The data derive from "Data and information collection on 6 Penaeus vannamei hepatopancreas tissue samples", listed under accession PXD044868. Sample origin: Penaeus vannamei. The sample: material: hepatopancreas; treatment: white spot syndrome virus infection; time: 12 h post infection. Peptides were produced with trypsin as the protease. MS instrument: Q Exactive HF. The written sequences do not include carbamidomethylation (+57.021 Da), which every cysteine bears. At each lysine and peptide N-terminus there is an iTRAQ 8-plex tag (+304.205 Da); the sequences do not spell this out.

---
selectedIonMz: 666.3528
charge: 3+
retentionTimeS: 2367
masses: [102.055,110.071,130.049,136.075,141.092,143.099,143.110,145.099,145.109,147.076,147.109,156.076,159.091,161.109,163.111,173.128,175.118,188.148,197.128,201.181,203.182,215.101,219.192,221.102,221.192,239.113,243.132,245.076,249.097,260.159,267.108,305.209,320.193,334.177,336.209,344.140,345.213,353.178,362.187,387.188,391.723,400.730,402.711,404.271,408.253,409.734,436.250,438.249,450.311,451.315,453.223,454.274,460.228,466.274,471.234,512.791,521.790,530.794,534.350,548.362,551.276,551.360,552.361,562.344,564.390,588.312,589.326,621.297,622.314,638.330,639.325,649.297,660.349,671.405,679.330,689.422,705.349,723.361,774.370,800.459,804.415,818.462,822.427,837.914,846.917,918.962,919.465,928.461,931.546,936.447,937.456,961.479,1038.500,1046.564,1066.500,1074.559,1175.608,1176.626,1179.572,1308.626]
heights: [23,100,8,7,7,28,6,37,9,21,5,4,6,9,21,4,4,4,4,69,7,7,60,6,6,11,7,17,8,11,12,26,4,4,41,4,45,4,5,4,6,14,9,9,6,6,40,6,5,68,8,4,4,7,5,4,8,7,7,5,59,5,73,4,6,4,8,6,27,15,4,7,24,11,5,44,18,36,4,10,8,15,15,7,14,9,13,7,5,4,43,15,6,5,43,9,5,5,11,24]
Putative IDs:
#1 MDATVN[Deamidated]ELEHTK - 99%
Monoisotopic mass: 1996.0397 Da
Cleavages seen: 11 of 11
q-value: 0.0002
Precursor neutral mass: 1996.037 Da
Annotated peaks: 110.071: H immonium, 552.361: y2, 451.315: y1, 551.276: b2, 345.213: y3^2, 689.422: y3, 937.456: b6, 1066.500: b7, 336.209: y3-H2O^2, 436.250: b1, 723.361: b4, 622.314: b3, 305.209: cleaved tag, 660.349: prec-H2O^3, 1308.626: b9, 102.055: E immonium, 705.349: b4-H2O, 245.076: int. N[Deamidated]E, 822.427: b5, 818.462: y4, 400.730: y4-H2O^2, 267.108: int. EH, 1179.572: b8, 239.113: int. HT, 671.405: y3-H2O, 800.459: y4-H2O, 249.097: int. EH-H2O, 521.790: y6-H2O^2, 804.415: b5-H2O, 530.794: y6^2, 243.132: int. EL, 466.274: y5^2, 534.350: y2-H2O, 215.101: int. VN[Deamidated], 408.253: a1, 409.734: y4^2, 1038.500: a7, 221.102: int. HT-H2O, 931.546: y5, 1175.608: y7, 588.312: y7^2, 387.188: int. DATV, 344.140: int. VN[Deamidated]E